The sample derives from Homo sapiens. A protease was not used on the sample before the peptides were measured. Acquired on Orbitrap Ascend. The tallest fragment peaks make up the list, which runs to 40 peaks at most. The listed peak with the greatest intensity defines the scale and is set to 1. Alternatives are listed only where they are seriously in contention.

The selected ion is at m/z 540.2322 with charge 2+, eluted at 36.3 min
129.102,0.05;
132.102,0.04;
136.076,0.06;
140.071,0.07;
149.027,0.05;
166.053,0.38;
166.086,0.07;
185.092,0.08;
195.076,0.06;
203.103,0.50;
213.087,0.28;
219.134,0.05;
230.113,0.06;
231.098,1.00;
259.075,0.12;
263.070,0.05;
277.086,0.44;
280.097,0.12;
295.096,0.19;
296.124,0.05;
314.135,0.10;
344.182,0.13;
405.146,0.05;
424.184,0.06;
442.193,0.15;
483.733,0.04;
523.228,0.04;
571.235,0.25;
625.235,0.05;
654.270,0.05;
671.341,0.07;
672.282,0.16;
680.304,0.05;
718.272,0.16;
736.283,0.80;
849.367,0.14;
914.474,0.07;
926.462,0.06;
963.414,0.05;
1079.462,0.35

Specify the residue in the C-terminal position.
Methionine (M)

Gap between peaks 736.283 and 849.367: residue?
The gap equals 113.084 and corresponds to leucine or isoleucine (L/I), which has a residue mass of 113.084.

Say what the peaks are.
[(166.053, "y1 +M(+15.99)"), (295.096, "y2 +E"), (736.283, "y6"), (849.367, "y7 +I"), (231.098, "b2 +TE"), (344.182, "b3 +I"), (277.086, "y2-H2O"), (405.146, "y3-H2O"), (672.282, "y6-CH4SO"), (718.272, "y6-H2O"), (213.087, "b2-H2O"), (203.103, "a2"), (1079.462, "precursor"), (230.113, "int TQ"), (296.124, "int PDT-H2O"), (314.135, "int PDT"), (442.193, "int PDTQ"), (571.235, "int PDTQE")]

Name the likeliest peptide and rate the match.
TEIPDTQEM(+15.99)
Match confidence: 99%

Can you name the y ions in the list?
y1, y2, y6 and y7.